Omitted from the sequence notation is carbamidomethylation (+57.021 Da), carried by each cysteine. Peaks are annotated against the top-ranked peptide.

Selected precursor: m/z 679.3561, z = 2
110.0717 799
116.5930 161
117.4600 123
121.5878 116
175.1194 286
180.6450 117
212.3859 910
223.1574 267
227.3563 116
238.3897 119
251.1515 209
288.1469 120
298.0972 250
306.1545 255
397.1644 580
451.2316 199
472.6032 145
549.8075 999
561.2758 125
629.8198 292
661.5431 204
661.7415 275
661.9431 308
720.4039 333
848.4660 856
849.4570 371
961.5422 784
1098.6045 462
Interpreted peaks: y1 +R = 175.1194, y3 +FE = 451.2316, y5 +K[Acetyl]V = 720.4039, y6 +Q = 848.4660, y7 +L = 961.5422, y8 +H = 1098.6045, y8²⁺ = 549.8075, y9²⁺ +C = 629.8198, b3 +VCH = 397.1644, int(HL-CO) = 223.1574, int(HL) = 251.1515, int(CH) = 298.0972, Imm-H = 110.0717
Peptide: VCHLQK[Acetyl]VFER
Probability: 99%
Alternatives: none
Formula: C60H96N18O16S
Theoretical neutral mass: 1356.6972 Da
Precursor error: +0.3 ppm
Intensity explained: 65%
Backbone bonds with an ion: 7 of 9
Source protein: Annexin A2 (Anxa2, P07356)
Position in protein: 222-231
Taxon: Mus musculus
Observed mass: 1356.698 Da
Cleavage: one end was not made by the enzyme
Order not shown by the fragments: K6-V7, F8-E9

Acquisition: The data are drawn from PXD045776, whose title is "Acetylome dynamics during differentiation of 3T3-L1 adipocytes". Sample from Mus musculus. Experimental condition: strain: 3T3-L1; material: differentiating adipocyte cells; extract: acetyl-lysine peptide immunoaffinity enrichment. The proteins were cleaved with trypsin. MS used: Q Exactive HF.